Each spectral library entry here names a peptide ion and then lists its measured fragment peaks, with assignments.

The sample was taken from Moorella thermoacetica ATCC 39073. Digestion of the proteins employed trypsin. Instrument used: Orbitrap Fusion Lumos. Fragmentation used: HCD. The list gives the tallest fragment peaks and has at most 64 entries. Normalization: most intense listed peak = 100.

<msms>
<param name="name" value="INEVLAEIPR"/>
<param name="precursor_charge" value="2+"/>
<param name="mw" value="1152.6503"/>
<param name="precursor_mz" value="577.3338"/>
<mzs>129.103 147.113 157.134 175.119 178.252 183.113 185.165 187.144 195.088 200.140 201.124 211.108 213.160 215.139 216.098 226.082 228.135 244.093 255.146 262.140 272.172 284.197 308.173 314.171 340.151 343.161 351.215 355.070 357.177 363.188 365.192 379.209 383.204 385.256 393.215 396.236 400.231 411.224 439.220 456.246 514.299 515.258 549.316 585.336 606.339 628.342 667.376 677.374 698.421 727.412 758.936 759.436 790.457 797.489 808.973 840.495 889.526 926.531 968.555 1002.611 1040.576 1117.636 1138.665 1139.662</mzs>
<intensities>3 3 2 8 3 6 32 4 3 4 3 8 14 4 3 3 24 13 8 3 12 4 2 3 7 10 3 5 29 12 2 3 6 13 4 3 100 12 4 7 13 2 6 43 3 7 2 6 76 6 6 9 6 33 2 5 10 34 5 4 15 5 4 4</intensities>
<assignment>"" "" "" "y1" "" "" "int(VL-CO)" "" "" "a2" "" "b2-NH3" "int(VL)" "" "int(NE-CO)" "int(NE-H2O)" "b2" "int(NE)" "y2-NH3" "" "y2" "int(VLA)" "" "int(LAE)" "b3-NH3" "int(NEV)" "" "" "b3" "" "" "" "" "y3" "" "" "" "int(AEIP)" "b4-NH3" "b4" "y4" "" "" "y5" "" "" "" "" "y6" "" "" "" "" "y7" "" "" "" "y8" "" "" "y9" "" "" ""</assignment>
</msms>
How sure: confident

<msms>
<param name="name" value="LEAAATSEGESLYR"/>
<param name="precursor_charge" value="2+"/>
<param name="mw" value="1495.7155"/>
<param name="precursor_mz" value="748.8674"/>
<mzs>110.071 129.102 136.076 143.082 143.118 147.113 155.082 156.077 157.134 169.097 173.092 175.119 178.252 185.129 201.087 214.119 215.139 226.119 235.120 237.134 243.134 253.130 254.113 272.124 285.156 297.157 314.171 321.157 338.183 340.187 343.162 357.213 385.208 411.225 451.267 484.646 538.300 539.296 540.163 618.229 654.222 663.229 667.339 700.748 709.746 718.270 724.363 726.775 727.272 835.393 853.403 940.437 1023.472 1041.484 1094.513 1112.523 1165.541 1168.570 1183.561 1236.603 1237.576 1254.599 1260.655 1383.635</mzs>
<intensities>8 5 6 10 7 5 5 5 4 6 8 27 12 5 9 12 60 7 9 6 94 29 5 13 5 5 57 8 8 7 7 7 14 5 6 6 24 6 6 6 13 19 6 5 4 12 54 6 25 5 32 70 7 100 13 74 6 5 42 6 5 51 5 5</intensities>
<assignment>"" "" "Imm-Y" "int(AA)" "" "" "int(AT-H2O)" "" "" "" "int(AT)" "y1" "" "" "int(EA)" "int(AAA)" "a2" "" "" "" "b2" "" "int(EAA-H2O)" "int(EAA)" "" "" "b3" "y2-NH3" "y2" "" "int(EAAA)" "a4" "b4" "" "y3" "" "y4" "" "" "" "" "" "y5" "" "" "" "y6" "" "" "y7-H2O" "y7" "y8" "y9-H2O" "y9" "y10-H2O" "y10" "y11-H2O" "" "y11" "" "y12-NH3" "y12" "" "y13"</assignment>
</msms>
How sure: confident